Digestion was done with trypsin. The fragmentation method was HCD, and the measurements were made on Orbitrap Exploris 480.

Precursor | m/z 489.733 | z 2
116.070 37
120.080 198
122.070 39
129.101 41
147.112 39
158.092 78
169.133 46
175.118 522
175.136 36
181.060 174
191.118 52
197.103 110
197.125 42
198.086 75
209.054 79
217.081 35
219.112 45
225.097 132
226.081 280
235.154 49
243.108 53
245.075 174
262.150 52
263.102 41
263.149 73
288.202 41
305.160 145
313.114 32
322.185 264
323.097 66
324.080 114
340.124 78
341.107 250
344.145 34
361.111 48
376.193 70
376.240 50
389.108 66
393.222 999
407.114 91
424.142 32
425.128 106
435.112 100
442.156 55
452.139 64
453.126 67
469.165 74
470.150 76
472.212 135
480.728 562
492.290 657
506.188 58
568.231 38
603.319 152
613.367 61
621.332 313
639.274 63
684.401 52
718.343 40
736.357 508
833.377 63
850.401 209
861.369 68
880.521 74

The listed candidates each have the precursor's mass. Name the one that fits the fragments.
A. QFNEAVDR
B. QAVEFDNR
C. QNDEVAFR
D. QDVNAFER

C - QNDEVAFR. In terms of matched b and y ions, the counts are 2 for A, 2 for B, 8 for C and 2 for D.

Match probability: 99%
Peak annotations: 120.080 immonium F, 158.092 y1-NH3, 175.118 y1, 191.118 int(AF-CO), 217.081 int(DE-CO), 219.112 int(AF), 225.097 b2-H2O, 226.081 b2-NH3, 243.108 b2, 245.075 int(DE), 305.160 y2-NH3, 322.185 y2, 340.124 b3-H2O, 341.107 b3-NH3, 344.145 int(DEV), 376.193 y3-NH3, 393.222 y3, 469.165 b4-H2O, 470.150 b4-NH3, 480.728 p-H2O++, 492.290 y4, 568.231 b5-H2O, 603.319 y5-H2O, 621.332 y5, 639.274 b6-H2O, 718.343 y6-H2O, 736.357 y6, 833.377 y7-NH3, 850.401 y7